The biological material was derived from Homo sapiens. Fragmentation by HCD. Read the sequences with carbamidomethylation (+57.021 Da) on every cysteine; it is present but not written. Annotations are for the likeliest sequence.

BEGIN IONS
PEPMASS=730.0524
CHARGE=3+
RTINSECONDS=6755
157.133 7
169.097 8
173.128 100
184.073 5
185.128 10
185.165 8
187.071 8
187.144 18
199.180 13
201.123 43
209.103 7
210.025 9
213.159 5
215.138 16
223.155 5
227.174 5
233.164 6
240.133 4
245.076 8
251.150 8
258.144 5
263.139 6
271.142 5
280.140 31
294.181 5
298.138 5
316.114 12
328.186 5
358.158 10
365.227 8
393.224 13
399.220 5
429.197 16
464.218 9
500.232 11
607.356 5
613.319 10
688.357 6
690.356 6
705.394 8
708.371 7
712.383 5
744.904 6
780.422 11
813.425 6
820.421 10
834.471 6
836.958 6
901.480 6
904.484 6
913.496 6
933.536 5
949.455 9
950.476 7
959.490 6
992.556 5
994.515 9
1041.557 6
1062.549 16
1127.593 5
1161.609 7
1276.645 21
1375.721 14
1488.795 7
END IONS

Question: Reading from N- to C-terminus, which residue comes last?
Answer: It is methionine (M).

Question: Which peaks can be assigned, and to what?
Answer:
m/z 464.218: y4
m/z 705.394: y6 +KL
m/z 820.421: y7 +D
m/z 949.455: y8 +E
m/z 1062.549: y9 +L
m/z 1161.609: y10 +V
m/z 1276.645: y11 +D
m/z 1375.721: y12 +V
m/z 688.357: y12^2+
m/z 1488.795: y13 +L
m/z 744.904: y13^2+
m/z 780.422: y14^2+ +A
m/z 836.958: y15^2+ +L
m/z 901.480: y16^2+ +E
m/z 994.515: y18^2+ +AD
m/z 201.123: b2 +SL
m/z 813.425: b8
m/z 950.476: y17-NH3^2+
m/z 173.128: a2
m/z 157.133: int(LA-CO)
m/z 185.128: int(LA)
m/z 185.165: int(LV-CO)
m/z 187.071: int(AD)
m/z 213.159: int(LV)
m/z 245.076: int(DE)
m/z 316.114: int(ADE)
m/z 328.186: int(LVD)
m/z 358.158: int(DEL)
m/z 399.220: int(ALVD)
m/z 429.197: int(LADE)

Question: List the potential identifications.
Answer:
  SLADELALVDVLEDKLKGEM	almost certain